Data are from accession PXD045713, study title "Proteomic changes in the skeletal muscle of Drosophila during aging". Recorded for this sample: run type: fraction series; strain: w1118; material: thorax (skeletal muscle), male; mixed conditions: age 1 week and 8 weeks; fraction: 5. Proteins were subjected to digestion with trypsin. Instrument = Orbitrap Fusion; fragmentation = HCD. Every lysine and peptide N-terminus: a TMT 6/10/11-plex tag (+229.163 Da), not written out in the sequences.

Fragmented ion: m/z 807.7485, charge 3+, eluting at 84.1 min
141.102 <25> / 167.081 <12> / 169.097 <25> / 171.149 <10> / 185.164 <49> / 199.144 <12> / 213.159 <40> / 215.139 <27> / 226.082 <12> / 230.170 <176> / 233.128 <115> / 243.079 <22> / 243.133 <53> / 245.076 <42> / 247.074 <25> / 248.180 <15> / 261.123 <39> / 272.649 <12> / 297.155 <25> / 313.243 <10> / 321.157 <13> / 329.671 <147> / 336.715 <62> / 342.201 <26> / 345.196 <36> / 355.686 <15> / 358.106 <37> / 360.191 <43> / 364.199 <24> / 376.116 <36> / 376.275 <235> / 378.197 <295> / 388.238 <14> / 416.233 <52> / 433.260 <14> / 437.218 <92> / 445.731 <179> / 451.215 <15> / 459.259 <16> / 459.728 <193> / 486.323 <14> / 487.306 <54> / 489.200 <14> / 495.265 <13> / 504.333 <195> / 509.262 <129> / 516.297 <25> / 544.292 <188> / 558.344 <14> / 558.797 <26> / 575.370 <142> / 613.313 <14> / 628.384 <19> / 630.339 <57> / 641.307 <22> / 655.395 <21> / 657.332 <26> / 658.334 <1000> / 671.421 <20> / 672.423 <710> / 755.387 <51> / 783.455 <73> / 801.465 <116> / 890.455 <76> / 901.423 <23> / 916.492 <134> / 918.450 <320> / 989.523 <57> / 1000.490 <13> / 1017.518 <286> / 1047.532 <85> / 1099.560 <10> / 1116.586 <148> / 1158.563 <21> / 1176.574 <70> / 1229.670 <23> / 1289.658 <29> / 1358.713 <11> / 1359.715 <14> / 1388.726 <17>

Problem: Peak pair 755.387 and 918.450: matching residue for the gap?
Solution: The gap comes to 163.063. The residue that fits is tyrosine (Y), residue mass 163.063.

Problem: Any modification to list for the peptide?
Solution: Yes, the peptide bears oxidation on M11.

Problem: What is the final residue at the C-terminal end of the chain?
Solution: Lysine [K].

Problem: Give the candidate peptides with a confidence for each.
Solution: DAQNPYVVIEM[Oxidation]DEPAQK (confident, 99%)

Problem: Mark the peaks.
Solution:
658.334,b4
672.423,y4
918.450,b6
1017.518,b7
376.275,y1
504.333,y2
544.292,b3
230.170,tag ion
1116.586,b8
575.370,y3
916.492,y6
801.465,y5
233.128,internal-PY-CO
890.455,a6
783.455,y5-H2O
336.715,y4++
989.523,a7
630.339,a4
487.306,y2-NH3
243.133,internal-IE
416.233,b2
755.387,b5
185.164,internal-VI-CO
360.191,internal-PYV
245.076,internal-DE
213.159,internal-VI
261.123,internal-PY
345.196,b1
215.139,internal-IE-CO
342.201,internal-VIE
297.155,internal-PAQ
169.097,internal-PA
141.102,internal-PA-CO
516.297,a3
901.423,b6-NH3
1229.670,b9
641.307,b4-NH3
655.395,y4-NH3
459.259,internal-PYVV
388.238,a2
558.344,y3-NH3
486.323,y2-H2O
1359.715,b10 M+1
1000.490,b7-NH3
199.144,internal-VV
1358.713,b10
171.149,internal-VV-CO
1099.560,b8-NH3

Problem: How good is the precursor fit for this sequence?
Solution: The calculated m/z comes out at 807.7506, for an error of -2.6 ppm.

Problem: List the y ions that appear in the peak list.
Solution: y1, y2, y3, y4, y5 and y6.

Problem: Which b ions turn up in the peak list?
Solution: b1, b2, b3, b4, b5, b6, b7, b8, b9 and b10.

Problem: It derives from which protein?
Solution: Uncharacterized protein, isoform T (10737, B7YZL3), residues 404 to 420; the same sequence is also encoded elsewhere (other genes: 2).